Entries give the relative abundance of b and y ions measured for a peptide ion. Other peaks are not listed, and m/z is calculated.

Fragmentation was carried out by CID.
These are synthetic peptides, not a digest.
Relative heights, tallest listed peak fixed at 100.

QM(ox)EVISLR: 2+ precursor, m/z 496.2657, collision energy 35
175.119 4 y1
244.663 1 y4²⁺
276.101 2 b2
288.203 7 y2
294.197 1 y5²⁺
358.719 1 y6²⁺
375.235 100 y3
405.144 1 b3
432.236 1 y7²⁺
504.212 1 b4
587.388 11 y5
617.296 2 b5
704.328 1 b6
716.430 17 y6
817.412 1 b7
863.466 1 y7

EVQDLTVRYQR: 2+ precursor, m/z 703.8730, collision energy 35
229.118 1 b2
303.178 1 y2
357.177 2 b3
361.209 1 y5²⁺
411.733 2 y6²⁺
466.241 9 y3
468.275 100 y7²⁺
471.256 1 b8²⁺
472.204 3 b4
525.788 5 y8²⁺
585.288 2 b5
589.817 3 y9²⁺
616.817 1 b10²⁺
622.342 2 y4
639.352 30 y10²⁺
686.336 16 b6
721.410 1 y5
785.404 1 b7
822.458 2 y6
935.542 3 y7
941.505 5 b8
1050.569 1 y8
1104.568 2 b9
1178.628 1 y9
1232.627 12 b10

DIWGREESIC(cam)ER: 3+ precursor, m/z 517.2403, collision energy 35
175.119 1 y1
229.118 9 b2
232.600 1 y3²⁺
289.142 1 y4²⁺
304.162 1 y2
314.664 1 b5²⁺
332.658 1 y5²⁺
379.185 1 b6²⁺
397.179 1 y6²⁺
415.198 2 b3
443.706 2 b7²⁺
461.700 1 y7²⁺
464.192 5 y3
472.219 1 b4
487.222 2 b8²⁺
539.751 1 y8²⁺
543.764 1 b9²⁺
568.262 14 y9²⁺
577.276 1 y4
623.780 1 b10²⁺
628.320 1 b5
661.301 100 y10²⁺
664.308 2 y5
688.301 1 b11²⁺
757.363 1 b6
793.351 1 y6
886.405 1 b7
922.393 1 y7
973.437 1 b8
1086.521 1 b9

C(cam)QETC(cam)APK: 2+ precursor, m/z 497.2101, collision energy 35
147.113 3 y1
238.120 1 y4²⁺
244.166 33 y2
289.096 32 b2
315.203 14 y3
353.165 1 y6²⁺
417.195 3 y7²⁺
418.139 19 b3
475.233 30 y4
519.187 4 b4
576.281 42 y5
679.217 3 b5
705.324 100 y6
750.255 13 b6
833.382 3 y7
847.307 6 b7

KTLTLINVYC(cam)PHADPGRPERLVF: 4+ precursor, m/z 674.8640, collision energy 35
230.150 1 b2
265.155 1 y2
279.186 1 b5²⁺
306.184 1 y7³⁺
325.191 1 y8³⁺
332.195 1 y5²⁺
335.729 1 b6²⁺
343.234 1 b3
357.542 1 y9³⁺
378.239 1 y3
380.721 1 y6²⁺
392.750 1 b7²⁺
419.563 1 y11³⁺
442.284 1 b8²⁺
444.282 1 b4
458.772 1 y7²⁺
487.283 1 y8²⁺
504.606 1 b13³⁺
523.816 1 b9²⁺
557.366 4 b5
575.299 1 b15³⁺
593.322 2 y10²⁺
628.841 2 y11²⁺
638.321 3 y16³⁺
646.340 2 b17³⁺
652.358 3 b11²⁺
663.382 1 y5
670.450 1 b6
678.691 1 b18³⁺
697.370 3 y12²⁺
714.030 6 y18³⁺
720.887 1 b12²⁺
721.705 1 b19³⁺
745.897 20 y13²⁺
751.725 3 y19³⁺
756.406 2 b13²⁺
760.435 4 y6
773.739 1 b20³⁺
784.493 3 b7
785.407 3 y20³⁺
811.434 1 b21³⁺
813.919 100 b14²⁺
825.912 14 y14²⁺
844.457 2 b22³⁺
862.445 1 b15²⁺
883.561 6 b8
890.956 1 b16²⁺
907.444 22 y15²⁺
916.536 1 y7
956.978 11 y16²⁺
973.558 1 y8
1013.999 15 y17²⁺
1017.533 1 b18²⁺
1046.625 4 b9
1070.542 20 y18²⁺
1070.611 20 y9
1127.083 2 y19²⁺
1177.607 2 y20²⁺
1185.637 1 y10
1206.655 3 b10
1216.647 1 b21²⁺
1234.149 1 y21²⁺
1256.675 1 y11
1284.673 1 y22²⁺
1303.708 1 b11
1490.786 1 y13
1511.804 1 b13
1626.831 1 b14

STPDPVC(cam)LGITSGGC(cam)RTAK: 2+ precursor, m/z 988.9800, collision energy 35
469.230 1 y9²⁺
475.299 1 y4
498.219 1 b5
554.282 1 y11²⁺
597.288 1 b6
610.824 1 y12²⁺
635.329 1 y5
690.840 5 y13²⁺
692.351 2 y6
740.374 1 y14²⁺
749.372 4 y7
757.319 2 b7
788.900 100 y15²⁺
829.885 1 b16²⁺
836.404 5 y8
846.414 3 y16²⁺
870.403 2 b8
880.409 2 b17²⁺
894.940 37 y17²⁺
915.927 4 b18²⁺
927.424 4 b9
937.452 9 y9
945.464 13 y18²⁺
1040.508 1 b10
1050.536 2 y10
1107.557 9 y11
1220.642 5 y12
1228.588 1 b12
1285.609 1 b13
1380.672 5 y13
1502.661 1 b15
1576.793 3 y15
1788.873 1 y17

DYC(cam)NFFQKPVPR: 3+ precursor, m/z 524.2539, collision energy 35
175.119 1 y1
186.124 1 y3²⁺
234.650 2 y4²⁺
272.172 1 y2
279.098 13 b2
298.698 7 y5²⁺
362.727 2 y6²⁺
371.240 1 y3
436.261 8 y7²⁺
439.128 7 b3
468.293 17 y4
552.234 1 b8²⁺
553.171 1 b4
566.817 33 y9²⁺
596.388 1 y5
600.761 1 b9²⁺
646.832 100 y10²⁺
650.295 1 b10²⁺
700.240 4 b5
724.446 1 y6
728.364 1 y11²⁺
847.308 1 b6
871.515 1 y7
975.367 2 b7
1018.583 1 y8
1103.462 1 b8

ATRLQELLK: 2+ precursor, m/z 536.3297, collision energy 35
173.092 1 b2
260.197 20 y2
285.672 1 b5²⁺
329.193 7 b3
350.193 5 b6²⁺
372.237 1 y6²⁺
373.281 26 y3
406.735 12 b7²⁺
442.277 6 b4
450.287 4 y7²⁺
463.277 2 b8²⁺
500.811 4 y8²⁺
502.324 8 y4
570.336 15 b5
630.382 4 y5
699.378 69 b6
743.466 10 y6
812.462 92 b7
899.567 1 y7
925.547 100 b8
1000.615 1 y8

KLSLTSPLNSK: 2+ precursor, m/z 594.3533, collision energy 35
234.145 6 y2
242.186 11 b2
272.179 1 b5²⁺
279.666 1 y5²⁺
315.695 1 b6²⁺
329.218 3 b3
348.188 7 y3
364.221 1 b7²⁺
373.706 1 y7²⁺
420.763 1 b8²⁺
430.248 1 y8²⁺
442.302 8 b4
461.272 1 y4
521.301 4 b10²⁺
530.306 1 y10²⁺
543.350 8 b5
558.325 29 y5
630.382 9 b6
645.357 31 y6
727.435 1 b7
746.404 47 y7
840.519 10 b8
859.488 19 y8
946.520 100 y9
954.562 10 b9
1041.594 8 b10
1059.604 54 y10

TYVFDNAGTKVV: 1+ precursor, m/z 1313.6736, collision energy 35
446.297 2 y4
503.319 15 y5
511.255 2 b4
574.356 37 y6
626.282 6 b5
688.399 99 y7
740.325 4 b6
803.426 22 y8
811.362 33 b7
868.384 3 b8
950.494 15 y9
969.431 25 b9
1049.563 15 y10
1097.526 17 b10
1196.595 100 b11
1212.626 2 y11

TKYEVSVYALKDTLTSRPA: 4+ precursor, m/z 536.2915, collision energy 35
172.108 1 y3²⁺
187.108 5 y2
197.110 1 b3²⁺
215.624 1 y4²⁺
230.150 6 b2
261.632 1 b4²⁺
266.148 13 y5²⁺
311.166 2 b5²⁺
322.690 1 y6²⁺
330.186 1 y9³⁺
343.209 4 y3
354.682 4 b6²⁺
367.880 1 y10³⁺
373.214 1 y7²⁺
393.213 2 b3
404.216 15 b7²⁺
428.240 2 b11³⁺
430.241 20 y4
445.914 16 y12³⁺
466.582 1 b12³⁺
478.937 9 y13³⁺
485.748 11 b8²⁺
494.775 12 y9²⁺
500.264 27 b13³⁺
507.947 3 y14³⁺
521.266 20 b9²⁺
522.256 8 b4
531.289 13 y5
551.317 12 y10²⁺
586.835 18 y11²⁺
600.652 3 b16³⁺
621.324 8 b5
638.339 4 y17³⁺
644.373 3 y6
652.686 8 b17³⁺
668.367 23 y12²⁺
699.369 13 b12²⁺
708.356 19 b6
717.901 4 y13²⁺
745.420 1 y7
749.893 100 b13²⁺
761.417 2 y14²⁺
806.435 38 b14²⁺
807.425 27 b7
856.959 1 b15²⁺
860.447 1 y8
875.473 1 y16²⁺
900.475 1 b16²⁺
970.488 1 b8
978.525 1 b17²⁺
988.542 1 y9
1027.052 1 b18²⁺
1041.525 1 b9
1101.626 1 y10
1154.609 1 b10
1282.704 1 b11

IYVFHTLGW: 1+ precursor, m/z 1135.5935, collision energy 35
376.223 2 b3
476.250 1 y4
523.292 3 b4
613.309 32 y5
660.350 34 b5
760.378 31 y6
761.398 66 b6
859.446 12 y7
874.482 97 b7
931.504 100 b8
1022.509 2 y8

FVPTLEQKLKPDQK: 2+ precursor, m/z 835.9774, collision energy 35
247.144 1 b2
275.171 9 y2
344.197 2 b3
390.198 19 y3
445.245 3 b4
472.266 3 b8²⁺
487.251 36 y4
528.808 5 b9²⁺
557.317 1 y9²⁺
558.329 5 b5
615.346 17 y5
664.383 5 y11²⁺
687.371 7 b6
712.909 100 y12²⁺
728.430 20 y6
762.443 15 y13²⁺
762.925 15 b13²⁺
815.430 8 b7
856.525 8 y7
943.525 2 b8
984.584 3 y8
1056.609 23 b9
1113.626 9 y9
1184.704 29 b10
1226.710 2 y10
1281.757 1 b11
1327.758 1 y11
1396.783 30 b12
1424.811 11 y12
1523.879 5 y13
1524.842 1 b13

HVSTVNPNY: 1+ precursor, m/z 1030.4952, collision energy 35
296.124 1 y2
324.167 1 b3
393.177 22 y3
425.214 5 b4
507.220 17 y4
524.283 24 b5
606.288 1 y5
638.326 100 b6
707.336 2 y6
735.378 5 b7
794.368 14 y7
849.421 20 b8
893.436 3 y8